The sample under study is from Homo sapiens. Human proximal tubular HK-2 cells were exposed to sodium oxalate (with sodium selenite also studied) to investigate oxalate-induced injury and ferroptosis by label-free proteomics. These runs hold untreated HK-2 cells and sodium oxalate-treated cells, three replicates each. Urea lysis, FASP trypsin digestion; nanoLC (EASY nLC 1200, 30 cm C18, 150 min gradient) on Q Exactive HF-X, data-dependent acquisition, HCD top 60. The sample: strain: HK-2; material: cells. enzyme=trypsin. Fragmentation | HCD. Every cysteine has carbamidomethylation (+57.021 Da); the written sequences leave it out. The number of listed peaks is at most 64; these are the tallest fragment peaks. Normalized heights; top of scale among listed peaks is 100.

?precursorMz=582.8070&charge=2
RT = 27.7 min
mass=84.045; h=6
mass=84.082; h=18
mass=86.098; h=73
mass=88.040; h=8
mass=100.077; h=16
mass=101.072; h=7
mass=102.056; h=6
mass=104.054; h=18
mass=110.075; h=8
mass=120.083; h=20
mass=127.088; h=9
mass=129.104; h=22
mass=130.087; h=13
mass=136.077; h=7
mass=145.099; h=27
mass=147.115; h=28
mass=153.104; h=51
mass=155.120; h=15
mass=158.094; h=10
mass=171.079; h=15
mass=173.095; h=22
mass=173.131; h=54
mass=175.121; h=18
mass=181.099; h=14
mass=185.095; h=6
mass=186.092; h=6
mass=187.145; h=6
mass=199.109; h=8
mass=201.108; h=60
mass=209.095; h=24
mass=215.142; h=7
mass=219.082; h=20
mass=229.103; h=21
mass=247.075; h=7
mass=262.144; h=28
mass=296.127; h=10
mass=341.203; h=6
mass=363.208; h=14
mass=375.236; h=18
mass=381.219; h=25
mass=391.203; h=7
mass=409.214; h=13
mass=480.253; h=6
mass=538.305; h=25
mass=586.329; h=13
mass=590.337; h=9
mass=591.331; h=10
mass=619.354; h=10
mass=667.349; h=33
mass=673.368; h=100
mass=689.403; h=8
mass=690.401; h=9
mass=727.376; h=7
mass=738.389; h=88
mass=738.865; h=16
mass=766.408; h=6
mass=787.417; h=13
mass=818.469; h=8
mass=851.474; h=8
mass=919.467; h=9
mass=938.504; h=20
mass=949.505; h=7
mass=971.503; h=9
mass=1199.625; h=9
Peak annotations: immonium E-H2O = 84.045, immonium L/I = 86.098, a1 = 102.056, immonium Y = 136.077, y1-NH3 = 158.094, y1 = 175.121, a2 = 199.109, b2-H2O = 209.095, b3-H2O = 296.127, y3 = 375.236, b4-H2O = 409.214, b5-H2O = 480.253, y4 = 538.305, y5 = 667.349, y6 = 738.389, y7 = 851.474, y8 = 938.504
Best hit: EPSIAEYTVR [secure]
Modified residues: none
Molecular formula: C51H81N13O18
Calculated monoisotopic mass: 1163.5823 Da
Explained intensity: 31%
Protein match: DnaJ homolog subfamily C member 3 (DNAJC3, Q13217)
Location: 298-307
Taxon: Homo sapiens
Measured neutral mass: 1163.599 Da
Specificity: one end was not made by the enzyme